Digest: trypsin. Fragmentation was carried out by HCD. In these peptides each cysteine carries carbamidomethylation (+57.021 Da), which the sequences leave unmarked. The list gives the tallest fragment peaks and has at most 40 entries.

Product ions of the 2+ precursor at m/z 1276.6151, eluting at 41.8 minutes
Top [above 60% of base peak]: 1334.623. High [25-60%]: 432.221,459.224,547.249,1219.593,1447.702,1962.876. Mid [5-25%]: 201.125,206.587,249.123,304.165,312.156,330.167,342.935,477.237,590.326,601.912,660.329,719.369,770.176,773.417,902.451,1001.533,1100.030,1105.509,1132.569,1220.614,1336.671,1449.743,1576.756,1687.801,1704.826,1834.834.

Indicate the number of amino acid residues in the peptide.
A total of 21 residues.

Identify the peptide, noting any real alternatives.
DLTFIEEQEIN[+0.9840]SMVELIDQER (99%)

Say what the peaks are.
1334.623: y_11; 1447.702: y_12; 1219.593: y_10; 459.224: b_4-H2O; 432.221: y_3; 1962.876: y_16; 547.249: y_4; 1576.756: y_13; 312.156: b_3-H2O; 773.417: y_6; 477.237: b_4; 902.451: y_7; 330.167: b_3; 1001.533: y_8; 1132.569: y_9; 1105.509: b_9; 719.369: b_6; 249.123: internal-TF; 590.326: b_5; 660.329: y_5; 1704.826: y_14; 1687.801: y_14-NH3; 304.165: y_2; 201.125: a_2

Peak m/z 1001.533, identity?
m/z 1001.533 is labelled y_8, which refers to the last 8 residues (VELIDQER), charge 1+.

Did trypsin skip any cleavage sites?
No.